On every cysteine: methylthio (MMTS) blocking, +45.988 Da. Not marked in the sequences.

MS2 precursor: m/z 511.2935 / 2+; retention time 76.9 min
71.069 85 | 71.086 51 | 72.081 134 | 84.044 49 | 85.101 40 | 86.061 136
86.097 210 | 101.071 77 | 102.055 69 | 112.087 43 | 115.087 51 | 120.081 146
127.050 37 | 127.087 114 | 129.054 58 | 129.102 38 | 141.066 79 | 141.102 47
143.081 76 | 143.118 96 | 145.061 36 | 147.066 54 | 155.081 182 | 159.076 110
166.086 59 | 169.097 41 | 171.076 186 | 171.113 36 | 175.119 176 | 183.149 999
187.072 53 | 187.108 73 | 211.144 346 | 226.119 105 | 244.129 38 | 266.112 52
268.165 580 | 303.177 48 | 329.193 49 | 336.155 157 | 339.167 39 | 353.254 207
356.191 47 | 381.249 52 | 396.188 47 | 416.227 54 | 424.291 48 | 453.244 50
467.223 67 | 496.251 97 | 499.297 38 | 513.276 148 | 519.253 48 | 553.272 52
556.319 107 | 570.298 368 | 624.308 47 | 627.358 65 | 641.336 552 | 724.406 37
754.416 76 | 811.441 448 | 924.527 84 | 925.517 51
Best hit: LPGLELSHR
Confidence in the match: 95%
Modified residues: none
Elemental formula: C45H76N14O13
Calculated monoisotopic mass: 1020.5716 Da
Precursor mass error: +0.8 ppm
Matched intensity: 55%
Cleavages seen: 4 of 8
Source protein: Mucosal addressin cell adhesion molecule 1 (MADCAM1, Q13477)
Residues: 210-218
Species: Homo sapiens
Order taken from the database: L1-P2, E5-H8
Assignments:
71.069 85 <?> | 71.086 51 <?> | 72.081 134 <?> | 84.044 49 <immonium E-H2O> | 85.101 40 <?> | 86.061 136 <?>
86.097 210 <immonium L/I> | 101.071 77 <?> | 102.055 69 <immonium E> | 112.087 43 <immonium R-NH3> | 115.087 51 <?> | 120.081 146 <?>
127.050 37 <?> | 127.087 114 <internal-PG-CO> | 129.054 58 <?> | 129.102 38 <?> | 141.066 79 <?> | 141.102 47 <?>
143.081 76 <?> | 143.118 96 <internal-GL-CO> | 145.061 36 <?> | 147.066 54 <?> | 155.081 182 <internal-PG> | 159.076 110 <?>
166.086 59 <?> | 169.097 41 <?> | 171.076 186 <?> | 171.113 36 <internal-GL> | 175.119 176 <y1+> | 183.149 999 <a2+>
187.072 53 <?> | 187.108 73 <?> | 211.144 346 <b2+> | 226.119 105 <?> | 244.129 38 <?> | 266.112 52 <?>
268.165 580 <b3+> | 303.177 48 <?> | 329.193 49 <?> | 336.155 157 <?> | 339.167 39 <?> | 353.254 207 <a4+>
356.191 47 <?> | 381.249 52 <b4+> | 396.188 47 <?> | 416.227 54 <?> | 424.291 48 <?> | 453.244 50 <?>
467.223 67 <internal-ELSH> | 496.251 97 <?> | 499.297 38 <?> | 513.276 148 <?> | 519.253 48 <?> | 553.272 52 <?>
556.319 107 <?> | 570.298 368 <?> | 624.308 47 <y5-NH3+> | 627.358 65 <?> | 641.336 552 <y5+> | 724.406 37 <?>
754.416 76 <y6+> | 811.441 448 <y7+> | 924.527 84 <?> | 925.517 51 <?>

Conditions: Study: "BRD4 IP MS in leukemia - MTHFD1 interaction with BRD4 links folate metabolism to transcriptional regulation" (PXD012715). The biological material was derived from Homo sapiens. Digestion was done with trypsin. Instrument: Q Exactive; fragmentation: HCD.